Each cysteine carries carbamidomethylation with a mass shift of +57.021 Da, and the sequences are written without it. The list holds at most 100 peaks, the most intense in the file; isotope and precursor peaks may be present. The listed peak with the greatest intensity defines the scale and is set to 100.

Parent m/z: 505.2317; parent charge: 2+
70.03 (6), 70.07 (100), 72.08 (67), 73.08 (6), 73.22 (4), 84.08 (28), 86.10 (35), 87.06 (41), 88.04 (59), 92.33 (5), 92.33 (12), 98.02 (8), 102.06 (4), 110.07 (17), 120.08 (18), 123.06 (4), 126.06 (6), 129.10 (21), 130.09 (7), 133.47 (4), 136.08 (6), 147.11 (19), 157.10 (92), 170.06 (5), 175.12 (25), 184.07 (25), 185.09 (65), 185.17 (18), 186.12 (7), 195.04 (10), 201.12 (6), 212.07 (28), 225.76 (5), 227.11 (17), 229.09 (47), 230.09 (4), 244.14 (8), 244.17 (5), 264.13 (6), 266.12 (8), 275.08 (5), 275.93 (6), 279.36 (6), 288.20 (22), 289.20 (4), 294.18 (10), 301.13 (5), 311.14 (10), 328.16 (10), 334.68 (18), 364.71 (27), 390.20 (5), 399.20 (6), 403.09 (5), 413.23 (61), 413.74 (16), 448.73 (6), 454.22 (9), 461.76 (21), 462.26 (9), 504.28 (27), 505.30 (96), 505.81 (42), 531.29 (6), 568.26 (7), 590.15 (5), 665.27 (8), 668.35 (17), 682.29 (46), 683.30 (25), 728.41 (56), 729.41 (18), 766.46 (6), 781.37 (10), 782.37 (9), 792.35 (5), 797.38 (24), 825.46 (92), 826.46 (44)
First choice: NNVNNCFK (very strong)
Elemental formula: C41H64N14O14S
Calculated mass: 1008.4447 Da
Precursor mass error: +4.1 ppm
Bonds covered: 6 of 7
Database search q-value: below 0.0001
Source protein: Type 2 lactosamine alpha-2,3-sialyltransferase (St3gal6, Q8VIB3)
Organism: Mus musculus
Measured neutral mass: 1008.449 Da
Order not fixed by the main ion series: none
Peak annotations:
| m/z | ion |
|---|---|
| 147.11 | y1 |
| 294.18 | y2 |
| 454.22 | y3 |
| 568.26 | y4 |
| 682.29 | y5 |
| 781.37 | y6 |
| 229.09 | b2 |
| 328.16 | b3 |
| 129.10 | y1-18 |
| 130.09 | y1-17 |
| 665.27 | y5-17 |
| 212.07 | b2-17 |
| 311.14 | b3-17 |
| 87.06 | a1 |
| 72.08 | Imm-V |
| 84.08 | Imm-K-17 |
| 120.08 | Imm-F |
| 73.08 | Imm-V isotope |
| 230.09 | b2 isotope |
| 683.30 | y5 isotope |
| 782.37 | y6 isotope |

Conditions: Sample: Mus musculus. Conditions of this sample: strain: RENCA; tumor type: renal cancer; extract: membrane-enriched fraction. Peptides were produced with trypsin as the protease. Instrument: Q Exactive, HCD.